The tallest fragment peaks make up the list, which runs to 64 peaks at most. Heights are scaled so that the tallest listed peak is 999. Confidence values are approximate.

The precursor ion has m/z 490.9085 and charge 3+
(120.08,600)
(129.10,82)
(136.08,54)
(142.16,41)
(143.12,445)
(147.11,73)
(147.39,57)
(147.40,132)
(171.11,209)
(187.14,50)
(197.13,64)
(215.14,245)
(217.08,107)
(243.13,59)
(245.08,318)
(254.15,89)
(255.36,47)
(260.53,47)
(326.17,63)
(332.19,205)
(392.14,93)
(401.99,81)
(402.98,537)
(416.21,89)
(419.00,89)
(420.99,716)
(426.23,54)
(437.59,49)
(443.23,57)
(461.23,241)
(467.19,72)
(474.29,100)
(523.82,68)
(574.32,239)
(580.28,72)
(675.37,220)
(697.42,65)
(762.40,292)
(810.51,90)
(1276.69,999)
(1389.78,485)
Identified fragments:
- y1, 147.11
- y3, 332.19
- y4, 461.23
- y5, 574.32
- y6, 675.37
- y7, 762.40
- b2, 171.11
- y1-18, 129.10
- y4-18, 443.23
- a2, 143.12
- internal DEF, 392.14
- Imm-F, 120.08
Interpretation: AVDEFFSTLEGQK
Match probability: 0.99
Mods: none
Precursor mass error: -0.1 ppm
Bonds covered: 7 of 12
Observed mass: 1469.704 Da

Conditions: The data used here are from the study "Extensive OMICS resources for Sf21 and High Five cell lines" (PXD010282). The study covers Spodoptera frugiperda and Trichoplusia ni. Sample details: strain: High Five; material: cells; extract: tryptic peptides, high pH reversed-phase prefractionated; method: MaxQuant Andromeda peak list, HCD FTMS. Enzyme used for proteolysis: trypsin. Processing: isotope clusters collapsed and converted to charge 1; other peaks left as measured.